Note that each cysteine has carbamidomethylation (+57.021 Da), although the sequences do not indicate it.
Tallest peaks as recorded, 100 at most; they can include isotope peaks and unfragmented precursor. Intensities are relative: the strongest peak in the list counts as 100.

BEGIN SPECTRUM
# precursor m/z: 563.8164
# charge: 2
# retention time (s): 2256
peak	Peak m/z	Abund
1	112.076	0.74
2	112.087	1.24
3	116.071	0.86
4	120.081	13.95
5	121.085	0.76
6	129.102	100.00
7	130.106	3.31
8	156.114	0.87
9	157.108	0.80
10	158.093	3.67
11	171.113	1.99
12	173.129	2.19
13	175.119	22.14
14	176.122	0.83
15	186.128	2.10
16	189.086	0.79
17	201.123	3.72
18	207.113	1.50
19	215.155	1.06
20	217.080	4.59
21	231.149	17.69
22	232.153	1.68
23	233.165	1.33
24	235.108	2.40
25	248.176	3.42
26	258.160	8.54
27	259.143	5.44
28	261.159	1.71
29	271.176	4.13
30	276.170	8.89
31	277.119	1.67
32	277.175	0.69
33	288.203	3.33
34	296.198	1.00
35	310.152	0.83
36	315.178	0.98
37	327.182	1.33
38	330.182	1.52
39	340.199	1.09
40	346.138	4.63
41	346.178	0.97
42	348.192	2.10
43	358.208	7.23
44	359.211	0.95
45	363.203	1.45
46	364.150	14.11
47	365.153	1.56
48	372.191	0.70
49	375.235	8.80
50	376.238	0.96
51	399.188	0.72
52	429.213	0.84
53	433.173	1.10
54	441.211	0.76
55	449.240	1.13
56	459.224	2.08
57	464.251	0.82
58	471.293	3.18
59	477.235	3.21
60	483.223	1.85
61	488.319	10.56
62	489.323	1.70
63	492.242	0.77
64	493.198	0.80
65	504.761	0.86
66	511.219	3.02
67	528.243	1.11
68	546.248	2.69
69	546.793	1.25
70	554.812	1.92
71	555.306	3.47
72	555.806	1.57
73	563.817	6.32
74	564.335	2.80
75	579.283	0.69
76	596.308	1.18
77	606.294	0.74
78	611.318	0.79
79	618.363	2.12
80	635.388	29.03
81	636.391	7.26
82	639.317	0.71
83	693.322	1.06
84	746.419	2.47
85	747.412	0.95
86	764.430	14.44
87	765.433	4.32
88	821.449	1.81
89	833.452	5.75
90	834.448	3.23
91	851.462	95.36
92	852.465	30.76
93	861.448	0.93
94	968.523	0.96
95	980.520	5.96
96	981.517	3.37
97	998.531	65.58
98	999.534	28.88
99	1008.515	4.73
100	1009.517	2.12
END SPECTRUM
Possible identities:
1) KFSEFLSLR, probability 99%
Modifications: none
Monoisotopic mass: 1125.6182 Da
Bonds covered: 8 of 8
Observed mass: 1125.618 Da
What each peak is: 112.087 = imm. R-NH3, 120.081 = imm. F, 121.085 = imm. F isotope, 157.108 = y1-H2O, 158.093 = y1-NH3, 173.129 = int(LS-CO), 175.119 = y1, 176.122 = y1 isotope, 189.086 = int(SE-CO), 201.123 = int(LS), 207.113 = int(FS-CO), 217.080 = int(SE), 233.165 = int(FL-CO), 235.108 = int(FS), 248.176 = a2, 258.160 = b2-H2O, 259.143 = b2-NH3, 261.159 = int(FL), 271.176 = y2-NH3, 276.170 = b2, 277.119 = int(EF), 277.175 = b2 isotope, 288.203 = y2, 330.182 = int(FLS-H2O), 346.138 = int(FSE-H2O), 346.178 = b3-NH3, 348.192 = int(FLS), 358.208 = y3-NH3, 359.211 = y3-NH3 isotope, 363.203 = b3, 364.150 = int(FSE), 365.153 = int(FSE) isotope, 375.235 = y3, 376.238 = y3 isotope, 464.251 = a4, 471.293 = y4-NH3, 477.235 = int(SEFL), 488.319 = y4, 489.323 = y4 isotope, 492.242 = b4, 511.219 = int(FSEF), 554.812 = prec-H2O++, 555.306 = prec-NH3++, 555.806 = prec-NH3++ isotope, 563.817 = prec++, 611.318 = a5, 618.363 = y5-NH3, 635.388 = y5, 636.391 = y5 isotope, 639.317 = b5, 746.419 = y6-H2O, 764.430 = y6, 765.433 = y6 isotope, 833.452 = y7-H2O, 834.448 = y7-H2O isotope, 851.462 = y7, 852.465 = y7 isotope, 980.520 = y8-H2O, 981.517 = y8-H2O isotope, 998.531 = y8, 999.534 = y8 isotope

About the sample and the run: Dissociation method: HCD. No biological sample was used; the peptides were synthesised.